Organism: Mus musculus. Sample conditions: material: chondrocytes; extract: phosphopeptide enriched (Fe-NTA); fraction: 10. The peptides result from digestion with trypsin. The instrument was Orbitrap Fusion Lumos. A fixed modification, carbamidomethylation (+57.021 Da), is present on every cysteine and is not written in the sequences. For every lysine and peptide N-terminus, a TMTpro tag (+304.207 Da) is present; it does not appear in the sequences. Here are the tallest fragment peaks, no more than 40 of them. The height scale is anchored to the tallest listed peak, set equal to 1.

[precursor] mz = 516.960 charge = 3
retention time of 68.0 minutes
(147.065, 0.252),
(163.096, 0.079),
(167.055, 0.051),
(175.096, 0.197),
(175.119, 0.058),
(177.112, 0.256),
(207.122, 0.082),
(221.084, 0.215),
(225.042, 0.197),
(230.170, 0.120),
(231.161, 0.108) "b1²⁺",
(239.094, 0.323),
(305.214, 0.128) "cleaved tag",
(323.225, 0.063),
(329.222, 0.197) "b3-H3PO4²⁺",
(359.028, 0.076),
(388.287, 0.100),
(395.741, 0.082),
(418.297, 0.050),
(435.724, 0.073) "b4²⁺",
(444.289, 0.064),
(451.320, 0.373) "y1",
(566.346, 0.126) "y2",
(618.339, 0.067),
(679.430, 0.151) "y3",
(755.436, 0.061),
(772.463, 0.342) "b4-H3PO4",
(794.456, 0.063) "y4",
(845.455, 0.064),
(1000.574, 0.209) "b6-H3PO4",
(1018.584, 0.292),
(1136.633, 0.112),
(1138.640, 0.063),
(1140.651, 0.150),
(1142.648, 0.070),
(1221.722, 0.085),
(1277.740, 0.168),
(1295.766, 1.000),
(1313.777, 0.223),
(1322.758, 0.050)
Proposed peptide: RLT[Phospho]DLDK 99%
Mods: phosphorylation on T3; Monoisotopic mass: 1547.8570 Da; Intensity explained: 27%; Backbone bonds with an ion: 5 of 6; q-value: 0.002; Organism: Mus musculus; Stretches of unproven order: L2-T3